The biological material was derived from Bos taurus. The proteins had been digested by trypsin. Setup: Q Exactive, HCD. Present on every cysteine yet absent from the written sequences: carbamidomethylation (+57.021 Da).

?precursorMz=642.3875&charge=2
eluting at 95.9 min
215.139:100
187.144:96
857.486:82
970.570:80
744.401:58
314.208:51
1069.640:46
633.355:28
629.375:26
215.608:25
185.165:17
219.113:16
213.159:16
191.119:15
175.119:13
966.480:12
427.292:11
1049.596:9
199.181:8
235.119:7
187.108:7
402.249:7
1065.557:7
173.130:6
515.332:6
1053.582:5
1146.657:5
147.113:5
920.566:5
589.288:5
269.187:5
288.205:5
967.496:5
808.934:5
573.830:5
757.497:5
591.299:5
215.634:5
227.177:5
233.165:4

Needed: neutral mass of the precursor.
Subtract 1.00728 from the m/z and multiply the result by 2: 1282.760 Da.

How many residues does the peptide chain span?
The peptide is 11 residues long.

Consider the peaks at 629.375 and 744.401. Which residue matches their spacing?
The spacing comes out at 115.026. That corresponds to aspartate (D), residue mass 115.027.

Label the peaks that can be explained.
y1 175.119
internal LV-CO 185.165
a2 187.144
internal LL-CO 199.181
internal LV 213.159
b2 215.139
internal LL 227.177
y2 288.205
b3 314.208
y3 402.249
b4 427.292
y4 515.332
y5 629.375
y6 744.401
y7 857.486
y8 970.570
y9 1069.640

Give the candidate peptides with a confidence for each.
TLVLLDNLNLR
Confidence: 99%

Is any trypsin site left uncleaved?
There are none.

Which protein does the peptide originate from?
Dolichyl-diphosphooligosaccharide--protein glycosyltransferase 48 kDa subunit (DDOST, A6QPY0), residues 30 to 40; number of other genes with the same peptide: 1.